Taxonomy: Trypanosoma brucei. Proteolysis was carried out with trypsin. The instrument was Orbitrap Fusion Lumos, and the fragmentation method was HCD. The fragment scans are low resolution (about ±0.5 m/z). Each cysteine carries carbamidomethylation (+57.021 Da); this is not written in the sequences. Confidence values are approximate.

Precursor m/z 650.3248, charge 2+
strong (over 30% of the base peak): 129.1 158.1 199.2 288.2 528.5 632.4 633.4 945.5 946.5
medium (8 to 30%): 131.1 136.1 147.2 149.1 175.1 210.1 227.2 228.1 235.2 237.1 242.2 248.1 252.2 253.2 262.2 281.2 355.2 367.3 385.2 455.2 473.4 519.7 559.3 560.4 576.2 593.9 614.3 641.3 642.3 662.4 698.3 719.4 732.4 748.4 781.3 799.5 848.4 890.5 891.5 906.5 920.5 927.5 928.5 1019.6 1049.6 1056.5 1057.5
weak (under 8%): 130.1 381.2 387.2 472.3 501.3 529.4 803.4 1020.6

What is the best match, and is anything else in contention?
LLQPECSSHTK
Probability: 0.99

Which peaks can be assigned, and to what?
129.1 (y1-H2O), 147.2 (y1), 199.2 (a2), 227.2 (b2), 248.1 (y2), 355.2 (b3), 367.3 (y3-H2O), 385.2 (y3), 455.2 (y4-NH3), 472.3 (y4), 473.4 (y8^2+), 528.5 (y9-H2O^2+), 559.3 (y5), 593.9 (y10^2+), 641.3 (p-H2O^2+), 719.4 (y6), 848.4 (y7), 927.5 (y8-H2O), 928.5 (y8-H2O 13C), 945.5 (y8), 946.5 (y8 13C), 1056.5 (y9-NH3), 1057.5 (y9-NH3 13C)